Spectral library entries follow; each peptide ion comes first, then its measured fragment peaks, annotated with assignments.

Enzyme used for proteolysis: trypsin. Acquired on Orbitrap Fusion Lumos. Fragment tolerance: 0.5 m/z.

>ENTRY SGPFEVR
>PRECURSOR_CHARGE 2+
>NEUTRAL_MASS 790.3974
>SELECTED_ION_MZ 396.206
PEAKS
110.11 / 5
117.09 / 9 a2
120.07 / 3 imm F
127.11 / 10 b2-H2O
130.04 / 2
136.02 / 3
142.21 / 2
145.07 / 8 b2
155.04 / 7
156.02 / 2
158.05 / 5 y1-NH3
175.14 / 9 y1
183.09 / 2
187.06 / 3
209.93 / 2
211.02 / 2
217.10 / 21
224.20 / 5 b3-H2O
242.11 / 2 b3
245.09 / 7
249.06 / 4
254.09 / 7
257.16 / 4 y2-NH3
274.20 / 41 y2
276.86 / 3
297.32 / 4
324.23 / 44 y5²⁺
334.15 / 4
339.01 / 5
352.40 / 9
374.16 / 7
378.27 / 5
385.23 / 7 y3-H2O
403.21 / 41 y3
532.18 / 2 y4-H2O
533.30 / 3 y4-NH3
550.27 / 100 y4
551.10 / 3 y4 M+1
647.30 / 21 y5
704.29 / 9 y6
END
Confidence: 99%